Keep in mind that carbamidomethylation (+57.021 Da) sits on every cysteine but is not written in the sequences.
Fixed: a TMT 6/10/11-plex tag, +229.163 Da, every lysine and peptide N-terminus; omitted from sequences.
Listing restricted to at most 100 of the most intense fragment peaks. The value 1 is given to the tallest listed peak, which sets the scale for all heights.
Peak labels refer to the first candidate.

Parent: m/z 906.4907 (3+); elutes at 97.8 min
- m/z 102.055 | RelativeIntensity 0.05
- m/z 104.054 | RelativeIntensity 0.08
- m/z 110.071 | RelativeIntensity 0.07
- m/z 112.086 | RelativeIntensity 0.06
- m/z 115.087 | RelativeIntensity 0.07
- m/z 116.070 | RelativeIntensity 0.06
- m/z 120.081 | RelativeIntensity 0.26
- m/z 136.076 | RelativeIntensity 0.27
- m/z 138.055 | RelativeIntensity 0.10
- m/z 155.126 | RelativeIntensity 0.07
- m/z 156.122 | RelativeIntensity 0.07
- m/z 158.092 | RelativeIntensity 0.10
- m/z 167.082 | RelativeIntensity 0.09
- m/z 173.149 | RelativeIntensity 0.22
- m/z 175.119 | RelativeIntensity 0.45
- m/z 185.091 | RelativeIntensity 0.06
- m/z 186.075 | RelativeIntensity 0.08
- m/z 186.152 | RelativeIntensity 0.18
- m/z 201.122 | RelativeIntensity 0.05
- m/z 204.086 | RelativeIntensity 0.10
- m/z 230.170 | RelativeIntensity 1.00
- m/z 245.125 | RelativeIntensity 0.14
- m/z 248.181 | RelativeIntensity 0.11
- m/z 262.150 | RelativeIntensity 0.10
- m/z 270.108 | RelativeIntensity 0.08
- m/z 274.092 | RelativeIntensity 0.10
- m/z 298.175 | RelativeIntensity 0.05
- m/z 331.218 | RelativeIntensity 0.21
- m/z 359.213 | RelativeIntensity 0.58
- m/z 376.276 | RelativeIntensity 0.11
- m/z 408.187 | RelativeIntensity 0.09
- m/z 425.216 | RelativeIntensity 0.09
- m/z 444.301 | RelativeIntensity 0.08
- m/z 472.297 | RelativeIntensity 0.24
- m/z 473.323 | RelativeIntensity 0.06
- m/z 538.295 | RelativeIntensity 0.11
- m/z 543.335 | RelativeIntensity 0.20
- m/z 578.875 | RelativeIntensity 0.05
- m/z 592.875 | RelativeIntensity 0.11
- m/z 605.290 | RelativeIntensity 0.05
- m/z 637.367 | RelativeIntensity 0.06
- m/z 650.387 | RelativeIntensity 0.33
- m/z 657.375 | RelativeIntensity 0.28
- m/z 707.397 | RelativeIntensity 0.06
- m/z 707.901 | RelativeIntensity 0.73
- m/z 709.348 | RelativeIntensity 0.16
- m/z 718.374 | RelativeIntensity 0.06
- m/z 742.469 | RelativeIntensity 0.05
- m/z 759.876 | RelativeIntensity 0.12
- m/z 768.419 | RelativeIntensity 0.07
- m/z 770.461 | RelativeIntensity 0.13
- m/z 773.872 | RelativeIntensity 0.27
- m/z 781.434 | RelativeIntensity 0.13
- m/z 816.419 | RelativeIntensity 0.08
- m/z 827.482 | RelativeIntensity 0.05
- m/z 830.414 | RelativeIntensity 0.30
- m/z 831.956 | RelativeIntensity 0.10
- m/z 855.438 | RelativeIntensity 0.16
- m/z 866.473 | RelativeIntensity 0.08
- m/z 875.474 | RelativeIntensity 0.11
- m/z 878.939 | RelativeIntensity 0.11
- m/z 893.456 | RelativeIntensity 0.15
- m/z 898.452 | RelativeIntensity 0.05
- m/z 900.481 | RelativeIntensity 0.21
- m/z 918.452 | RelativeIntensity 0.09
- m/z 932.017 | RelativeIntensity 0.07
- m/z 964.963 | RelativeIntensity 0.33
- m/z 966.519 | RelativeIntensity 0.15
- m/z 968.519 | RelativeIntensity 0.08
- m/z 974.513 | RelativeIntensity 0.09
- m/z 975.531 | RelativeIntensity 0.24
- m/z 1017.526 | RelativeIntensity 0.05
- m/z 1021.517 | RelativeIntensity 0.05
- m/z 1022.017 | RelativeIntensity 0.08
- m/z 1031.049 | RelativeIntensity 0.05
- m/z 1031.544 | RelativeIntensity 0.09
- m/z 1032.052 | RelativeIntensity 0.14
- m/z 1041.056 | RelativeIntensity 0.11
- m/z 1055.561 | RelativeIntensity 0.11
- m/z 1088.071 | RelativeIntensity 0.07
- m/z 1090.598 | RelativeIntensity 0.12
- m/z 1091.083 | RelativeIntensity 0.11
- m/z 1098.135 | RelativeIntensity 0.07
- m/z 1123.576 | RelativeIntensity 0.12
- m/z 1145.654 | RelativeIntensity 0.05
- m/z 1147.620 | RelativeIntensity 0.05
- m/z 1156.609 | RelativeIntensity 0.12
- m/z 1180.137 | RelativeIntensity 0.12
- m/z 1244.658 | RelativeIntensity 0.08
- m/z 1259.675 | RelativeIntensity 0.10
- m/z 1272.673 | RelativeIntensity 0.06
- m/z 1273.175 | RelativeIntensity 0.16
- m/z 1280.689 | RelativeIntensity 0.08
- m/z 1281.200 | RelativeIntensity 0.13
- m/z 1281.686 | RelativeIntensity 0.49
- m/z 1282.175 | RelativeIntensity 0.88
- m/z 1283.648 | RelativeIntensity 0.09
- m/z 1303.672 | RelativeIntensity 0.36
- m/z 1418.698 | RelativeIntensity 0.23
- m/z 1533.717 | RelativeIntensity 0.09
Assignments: 175.119: y1; 262.150: y2; 425.216: y3; 538.295: y4; 637.367: y5; 855.438: y7; 968.519: y8; 1055.561: y9; 1156.609: y10; 1303.672: y11; 1418.698: y12; 1533.717: y13; 974.513: y15++; 1031.049: y16++; 1088.071: y17++; 1123.576: y18++; 1180.137: y19++; 359.213: b1; 472.297: b2; 543.335: b3; 657.375: b4; 770.461: b5; 827.482: b6; 592.875: b7++; 650.387: b8++; 707.901: b9++; 781.434: b10++; 831.956: b11++; 875.474: b12++; 932.017: b13++; 975.531: b14++; 1041.056: b15++; 1090.598: b16++; 158.092: y1-NH3; 245.125: y2-NH3; 408.187: y3-NH3; 866.473: b12-H2O++; 966.519: b14-H2O++; 1032.052: b15-H2O++; 331.218: a1; 444.301: a2; 742.469: a5; 900.481: precursor-H2O+++; 201.122: SL internal; 102.055: imm E; 104.054: imm M; 112.086: imm R-NH3; 120.081: imm F; 136.076: imm Y; 230.170: cleaved tag; 1031.544: y16++ isotope
Possible identities:
- ELANLGKDDFTSLSMVLYSR: 99%
Modified residues: only the fixed ones
Elemental formula: C115[13C]8H199N27[15N]2O37S
Theoretical neutral mass: 2716.4511 Da
Share of listed intensity explained: 60%
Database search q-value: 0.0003
Protein match: Vitamin D-binding protein (GC, A0A8P0TJY2)
Position in protein: 48-67
Observed mass: 2716.450 Da

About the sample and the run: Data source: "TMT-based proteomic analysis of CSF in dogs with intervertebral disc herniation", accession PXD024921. Sampled organism(s): Canis lupus familiaris. The study profiles cerebrospinal fluid proteins in dogs with intervertebral disc herniation and in healthy control dogs, to find disease-related proteins and pathways. Nine affected and six healthy dogs were labelled with TMT 10-plex across two multiplexed experiments, each including a pooled internal standard. Metabolomics was done separately. Recorded for this sample: material: cerebrospinal fluid; multiplexed groups: intervertebral disc herniation and healthy control, with pooled internal standard. The peptides come from proteins digested with trypsin. The measurements were made on Q Exactive Plus.